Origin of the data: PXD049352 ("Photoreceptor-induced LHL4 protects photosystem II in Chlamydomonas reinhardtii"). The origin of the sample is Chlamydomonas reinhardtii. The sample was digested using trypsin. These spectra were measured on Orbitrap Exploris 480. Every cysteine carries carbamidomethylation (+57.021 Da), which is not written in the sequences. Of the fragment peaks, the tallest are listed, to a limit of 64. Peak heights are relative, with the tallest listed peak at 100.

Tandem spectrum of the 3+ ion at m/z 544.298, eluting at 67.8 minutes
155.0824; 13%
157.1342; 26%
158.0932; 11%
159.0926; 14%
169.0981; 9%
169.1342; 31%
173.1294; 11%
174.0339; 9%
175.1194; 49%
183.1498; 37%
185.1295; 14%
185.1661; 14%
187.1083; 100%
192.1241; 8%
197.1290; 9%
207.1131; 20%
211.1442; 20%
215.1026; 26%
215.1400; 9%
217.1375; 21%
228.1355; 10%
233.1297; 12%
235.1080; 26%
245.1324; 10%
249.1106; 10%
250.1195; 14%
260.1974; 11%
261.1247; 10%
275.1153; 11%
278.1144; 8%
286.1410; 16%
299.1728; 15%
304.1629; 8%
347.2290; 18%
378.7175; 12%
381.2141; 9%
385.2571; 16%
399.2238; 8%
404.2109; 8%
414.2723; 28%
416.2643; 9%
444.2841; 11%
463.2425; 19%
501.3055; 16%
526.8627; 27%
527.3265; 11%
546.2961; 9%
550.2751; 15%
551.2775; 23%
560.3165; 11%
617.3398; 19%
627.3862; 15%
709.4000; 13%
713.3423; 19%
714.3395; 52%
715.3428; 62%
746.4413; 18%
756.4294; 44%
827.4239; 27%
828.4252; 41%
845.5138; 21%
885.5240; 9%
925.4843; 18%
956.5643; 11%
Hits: {"DVAINYANDKLPGLK": "90%"}
PTMs: none | Elemental formula: C73H119N19O23 | Calculated mass: 1629.8726 Da | Explained intensity: 16% | Cleavages seen: 5 of 14 | Protein's organism: Chlamydomonas reinhardtii | Observed mass: 1629.872 Da | Order not shown by the fragments: D1-V2, N5-L11, P12-G13, L14-K15
Labelled peaks: y2 260.20 | y4 414.27 | b2 215.10 | b3 286.14 | b4 399.22 | b4-H2O 381.21 | a2 187.11